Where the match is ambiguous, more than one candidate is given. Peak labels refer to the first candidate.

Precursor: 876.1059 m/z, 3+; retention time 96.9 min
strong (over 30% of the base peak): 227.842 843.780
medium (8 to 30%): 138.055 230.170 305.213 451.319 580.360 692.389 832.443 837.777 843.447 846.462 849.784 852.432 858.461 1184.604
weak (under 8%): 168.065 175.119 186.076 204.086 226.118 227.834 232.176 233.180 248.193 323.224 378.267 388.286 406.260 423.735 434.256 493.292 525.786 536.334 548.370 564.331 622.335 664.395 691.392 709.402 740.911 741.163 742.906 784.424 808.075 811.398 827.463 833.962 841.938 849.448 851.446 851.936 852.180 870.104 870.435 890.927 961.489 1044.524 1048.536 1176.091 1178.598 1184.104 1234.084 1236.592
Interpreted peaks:
305.213 → cleaved tag
406.260 → a1
423.735 → y4++
434.256 → b1
451.319 → y1
580.360 → y2
622.335 → b3
691.392 → y3-H2O
709.402 → y3
742.906 → b8++
784.424 → b9-H3PO4++
841.938 → b10-H3PO4++
843.447 → prec-H3PO4+++
846.462 → y4
870.104 → prec-H2O+++
870.435 → prec-NH3+++
890.927 → b10++
961.489 → y5
1044.524 → y6-H3PO4
What it could be:
* (+304.21)-ETSVSK(+304.21)EDT(+79.97)DHEEK(+304.21): fairly high
* (+304.21)-ETSVS(+79.97)K(+304.21)EDTDHEEK(+304.21): very low
The peaks do not settle the modification site.
Calculated mass: 2625.2993 Da; Precursor mass error: -1.3 ppm; Backbone bonds with an ion: 8 of 13; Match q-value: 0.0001; Protein match: PC4 and SFRS1-interacting protein (PSIP1, O75475); Species: Homo sapiens; Measured neutral mass: 2625.296 Da; Residues the ladder does not order: T2-S3, V4-D8

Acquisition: Organism(s): Homo sapiens. Sample conditions: method: TMTpro 18-plex, Orbitrap HCD MS2. Proteolytic enzyme: trypsin. Which fragmentation method? HCD.